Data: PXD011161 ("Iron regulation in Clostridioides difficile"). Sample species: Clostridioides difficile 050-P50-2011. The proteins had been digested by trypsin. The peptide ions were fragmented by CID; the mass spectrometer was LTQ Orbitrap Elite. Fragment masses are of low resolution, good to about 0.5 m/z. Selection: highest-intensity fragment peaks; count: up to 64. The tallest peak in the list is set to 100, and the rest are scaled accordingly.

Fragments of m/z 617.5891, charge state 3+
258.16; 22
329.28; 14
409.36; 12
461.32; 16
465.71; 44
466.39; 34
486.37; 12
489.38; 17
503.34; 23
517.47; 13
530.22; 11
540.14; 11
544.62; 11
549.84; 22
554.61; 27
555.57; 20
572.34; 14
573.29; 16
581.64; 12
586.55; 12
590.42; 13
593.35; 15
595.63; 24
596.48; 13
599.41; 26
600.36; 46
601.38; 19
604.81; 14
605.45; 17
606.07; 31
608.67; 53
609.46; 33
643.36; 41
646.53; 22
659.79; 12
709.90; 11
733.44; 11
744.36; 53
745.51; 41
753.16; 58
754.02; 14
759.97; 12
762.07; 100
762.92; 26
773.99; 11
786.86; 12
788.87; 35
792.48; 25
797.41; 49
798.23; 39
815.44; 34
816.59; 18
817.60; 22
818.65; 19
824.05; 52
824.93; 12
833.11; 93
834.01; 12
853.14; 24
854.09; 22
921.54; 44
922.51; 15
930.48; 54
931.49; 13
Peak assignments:
* 258.16 = b3
* 329.28 = b4
* 461.32 = b9^2+
* 530.22 = y8^2+
* 604.81 = b11^2+
* 643.36 = y5
* 733.44 = y11^2+
* 744.36 = y6
* 762.07 = y12^2+
* 797.41 = y13^2+
* 817.60 = b14^2+
* 833.11 = y14^2+
* 853.14 = b15^2+
* 921.54 = b9
* 922.51 = b9 13C
* 930.48 = y7
* 931.49 = y7 13C
What it could be:
1. DAAAGENYEWTDM[Oxidation]YAK [99%]
Elemental formula: C80H111N19O30S; Theoretical neutral mass: 1849.7465 Da; Explained intensity: 36%; Bonds covered: 10 of 15; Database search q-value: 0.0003; Protein: NADH peroxidase (rbr1_1, A0A9X8RHB1); Taxon: Clostridioides difficile; Residues the ladder does not order: D1-A2, E6-Y8, D12-Y14